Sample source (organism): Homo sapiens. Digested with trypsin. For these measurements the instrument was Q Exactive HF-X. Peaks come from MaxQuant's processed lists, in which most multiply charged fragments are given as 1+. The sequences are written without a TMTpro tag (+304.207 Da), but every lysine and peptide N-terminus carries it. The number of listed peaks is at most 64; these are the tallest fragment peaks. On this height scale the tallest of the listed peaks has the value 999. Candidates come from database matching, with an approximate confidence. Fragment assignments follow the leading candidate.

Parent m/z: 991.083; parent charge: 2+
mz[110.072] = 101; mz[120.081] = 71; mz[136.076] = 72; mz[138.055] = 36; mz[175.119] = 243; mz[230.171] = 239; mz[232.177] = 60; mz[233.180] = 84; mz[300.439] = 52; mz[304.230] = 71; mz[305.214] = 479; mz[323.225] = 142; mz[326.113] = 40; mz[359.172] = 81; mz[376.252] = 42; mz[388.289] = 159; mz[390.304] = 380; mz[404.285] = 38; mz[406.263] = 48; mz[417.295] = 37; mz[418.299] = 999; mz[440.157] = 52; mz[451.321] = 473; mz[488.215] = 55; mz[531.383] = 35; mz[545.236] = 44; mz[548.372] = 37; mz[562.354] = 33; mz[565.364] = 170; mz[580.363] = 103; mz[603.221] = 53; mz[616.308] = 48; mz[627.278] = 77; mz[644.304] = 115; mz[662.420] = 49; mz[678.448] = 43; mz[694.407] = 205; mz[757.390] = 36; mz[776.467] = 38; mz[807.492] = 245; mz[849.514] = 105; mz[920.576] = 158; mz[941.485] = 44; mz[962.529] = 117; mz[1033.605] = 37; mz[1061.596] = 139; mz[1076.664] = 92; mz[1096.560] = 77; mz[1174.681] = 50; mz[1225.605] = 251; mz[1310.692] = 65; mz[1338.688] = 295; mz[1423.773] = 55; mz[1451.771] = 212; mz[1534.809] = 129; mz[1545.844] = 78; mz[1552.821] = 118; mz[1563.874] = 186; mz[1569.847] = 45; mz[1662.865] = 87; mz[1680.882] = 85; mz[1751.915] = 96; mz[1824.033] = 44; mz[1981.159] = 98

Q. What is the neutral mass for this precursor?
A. Multiplying (m/z − 1.00728) by 2 gives a neutral mass of 1980.151 Da.

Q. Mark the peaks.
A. y1 +K at 451.32 | y2 +E at 580.36 | y3 +N at 694.41 | y4 +L at 807.49 | y5 +I at 920.58 | y7 +GV at 1076.66 | y11 at 1563.87 | b1 +L at 418.30 | b3 +PF at 662.42 | b4 +N at 776.47 | b6 +EG at 962.53 | b7 +V at 1061.60 | b8 +I at 1174.68 | y2-18 at 562.35 | a1 at 390.30 | a7 at 1033.61 | prec at 1981.16 | int PFN at 359.17 | int PFNE at 488.22 | int PFNEG at 545.24 | int PFNEGV at 644.30 | immonium F at 120.08 | intact tag at 305.21

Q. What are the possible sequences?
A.
#1 LPFNEGVILNEK | 0.99